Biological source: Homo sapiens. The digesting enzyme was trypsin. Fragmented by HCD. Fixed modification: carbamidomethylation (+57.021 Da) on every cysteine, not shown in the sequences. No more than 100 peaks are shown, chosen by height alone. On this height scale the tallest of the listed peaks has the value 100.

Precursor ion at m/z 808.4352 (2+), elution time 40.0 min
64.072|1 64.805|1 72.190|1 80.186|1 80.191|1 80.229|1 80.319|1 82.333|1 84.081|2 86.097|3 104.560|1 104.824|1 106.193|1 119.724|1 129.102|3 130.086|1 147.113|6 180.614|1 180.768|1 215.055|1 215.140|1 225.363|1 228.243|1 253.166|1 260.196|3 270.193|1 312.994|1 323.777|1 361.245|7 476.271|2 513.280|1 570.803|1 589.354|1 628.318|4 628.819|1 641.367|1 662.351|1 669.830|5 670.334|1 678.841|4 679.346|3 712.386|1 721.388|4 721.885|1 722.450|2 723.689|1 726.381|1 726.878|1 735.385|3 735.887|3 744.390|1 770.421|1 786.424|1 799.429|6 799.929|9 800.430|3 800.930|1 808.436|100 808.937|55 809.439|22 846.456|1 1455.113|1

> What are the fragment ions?
808.436: prec 2+, 808.937: prec 2+ isotope, 809.439: prec 2+ 2nd isotope, 799.929: prec-NH3 2+, 361.245: y3, 799.429: prec-H2O 2+, 147.113: y1, 669.830: b11-H2O 2+, 678.841: b11 2+, 628.318: b10 2+, 679.346: b11 2+ isotope, 800.430: prec-NH3 2+ isotope, 260.196: y2, 735.385: b12 2+, 86.097: imm. L/I, 129.102: y1-H2O, 735.887: b12 2+ isotope, 476.271: y4, 84.081: imm. K-NH3, 130.086: y1-NH3, 513.280: b4, 628.819: b10 2+ isotope, 253.166: b2-NH3, 589.354: y5, 670.334: b11-H2O 2+ isotope, 800.930: prec-NH3 2+ 2nd isotope, 726.381: b12-H2O 2+, 770.421: b6, 641.367: b5, 846.456: y7, 726.878: b12-H2O 2+ isotope, 570.803: b9 2+, 270.193: b2, 215.140: TL internal

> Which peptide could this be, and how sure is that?
LRNEKEQELDTLK
Reliability: 0.99

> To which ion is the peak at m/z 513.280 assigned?
The peak at m/z 513.280 is the ion b4, which here means the first 4 residues (LRNE), charge 1+.

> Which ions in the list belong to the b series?
b2, b4, b5, b6, b9, b10, b11 and b12.

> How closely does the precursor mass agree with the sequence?
The error is -1.1 ppm relative to the theoretical m/z of 808.4361.